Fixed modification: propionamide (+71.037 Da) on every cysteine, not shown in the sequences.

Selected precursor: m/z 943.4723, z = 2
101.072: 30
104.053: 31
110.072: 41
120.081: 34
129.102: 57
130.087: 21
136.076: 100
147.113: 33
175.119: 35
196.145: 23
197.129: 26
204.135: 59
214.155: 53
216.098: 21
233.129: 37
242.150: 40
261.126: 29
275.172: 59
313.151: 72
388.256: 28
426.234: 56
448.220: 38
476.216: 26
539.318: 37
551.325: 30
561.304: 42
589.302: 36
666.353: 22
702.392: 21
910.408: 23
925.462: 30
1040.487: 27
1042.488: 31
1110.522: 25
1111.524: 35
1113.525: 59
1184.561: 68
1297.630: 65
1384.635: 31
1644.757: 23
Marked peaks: 147.113 y_1 +K, 204.135 y_2 +G, 275.172 y_3 +A, 388.256 y_4 +L, 551.325 y_5 +Y, 666.353 y_6 +D, 1042.488 y_9 +NFD, 1113.525 y_10 +A, 1184.561 y_11 +A, 1297.630 y_12 +L, 261.126 b_2 +YP, 476.216 b_5 +SGA, 589.302 b_6 +L, 702.392 b_7 +L, 129.102 y_1-H2O, 130.087 y_1-NH3, 233.129 a_2, 448.220 a_5, 561.304 a_6, 216.098 internal SGA, 242.150 internal GAL, 313.151 internal PSGA, 426.234 internal PSGAL, 539.318 internal PSGALL, 120.081 imm(F), 136.076 imm(Y)
Possible peptides:
1. YPSGALLAANFDDYLAGK [99%]
Modifications: none | Molecular formula: C87H128N20O27 | Precursor mass error: +2.3 ppm | Share of listed intensity explained: 72% | Bond coverage: 12 of 17 | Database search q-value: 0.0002 | Precursor neutral mass: 1884.930 Da | Residues whose order the peaks leave open: Y1-P2, S3-A5, N10-D12

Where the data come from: Protease: trypsin. The data come from Q Exactive.